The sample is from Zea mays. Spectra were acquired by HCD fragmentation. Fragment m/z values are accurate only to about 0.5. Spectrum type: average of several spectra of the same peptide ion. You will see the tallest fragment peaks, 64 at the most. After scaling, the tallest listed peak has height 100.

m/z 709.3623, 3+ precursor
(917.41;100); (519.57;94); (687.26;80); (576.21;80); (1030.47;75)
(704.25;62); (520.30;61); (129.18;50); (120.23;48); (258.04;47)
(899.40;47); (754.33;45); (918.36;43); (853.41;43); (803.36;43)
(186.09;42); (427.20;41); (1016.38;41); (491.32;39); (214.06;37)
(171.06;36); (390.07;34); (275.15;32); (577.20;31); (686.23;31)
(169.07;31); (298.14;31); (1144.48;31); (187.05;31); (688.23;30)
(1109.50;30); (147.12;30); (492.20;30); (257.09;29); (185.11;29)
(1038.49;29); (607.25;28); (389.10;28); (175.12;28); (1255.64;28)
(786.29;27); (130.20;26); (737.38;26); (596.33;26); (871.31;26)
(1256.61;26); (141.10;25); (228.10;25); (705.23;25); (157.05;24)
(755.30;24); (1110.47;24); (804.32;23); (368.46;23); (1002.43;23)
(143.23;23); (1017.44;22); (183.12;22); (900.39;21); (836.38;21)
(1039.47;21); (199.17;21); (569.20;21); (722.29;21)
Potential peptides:
1. APISNLTGVQ(+0.98)GAVNVQGEDQK (uncertain, 60%)
2. APISNLTGVQGAVN(+0.98)VQGEDQK (outside chance, 20%)
3. APISN(+0.98)LTGVQGAVNVQGEDQK (outside chance, 15%)
The fragments leave the site open.
Annotated peaks (best match):
(917.41;100) <y8>; (519.57;94) <unknown>; (687.26;80) <y13^2 or y6-NH3>; (576.21;80) <y5>; (1030.47;75) <unknown>
(704.25;62) <y6>; (520.30;61) <b11^2>; (129.18;50) <unknown>; (120.23;48) <unknown>; (258.04;47) <unknown>
(899.40;47) <unknown>; (754.33;45) <b8>; (918.36;43) <y8 13C>; (853.41;43) <b9>; (803.36;43) <y7>
(186.09;42) <unknown>; (427.20;41) <unknown>; (1016.38;41) <y9>; (491.32;39) <unknown>; (214.06;37) <unknown>
(171.06;36) <unknown>; (390.07;34) <y3>; (275.15;32) <y2>; (577.20;31) <y5 13C>; (686.23;31) <unknown>
(169.07;31) <b2>; (298.14;31) <unknown>; (1144.48;31) <y11>; (187.05;31) <unknown>; (688.23;30) <unknown>
(1109.50;30) <unknown>; (147.12;30) <y1>; (492.20;30) <unknown>; (257.09;29) <y2-H2O>; (185.11;29) <b4^2>
(1038.49;29) <unknown>; (607.25;28) <unknown>; (389.10;28) <unknown>; (175.12;28) <unknown>; (1255.64;28) <unknown>
(786.29;27) <y7-NH3>; (130.20;26) <unknown>; (737.38;26) <b8-NH3>; (596.33;26) <b6>; (871.31;26) <unknown>
(1256.61;26) <unknown>; (141.10;25) <a2>; (228.10;25) <unknown>; (705.23;25) <y6 13C>; (157.05;24) <unknown>
(755.30;24) <b8 13C>; (1110.47;24) <unknown>; (804.32;23) <unknown>; (368.46;23) <unknown>; (1002.43;23) <unknown>
(143.23;23) <unknown>; (1017.44;22) <y9 13C>; (183.12;22) <unknown>; (900.39;21) <unknown>; (836.38;21) <b9-NH3>
(1039.47;21) <unknown>; (199.17;21) <unknown>; (569.20;21) <unknown>; (722.29;21) <unknown>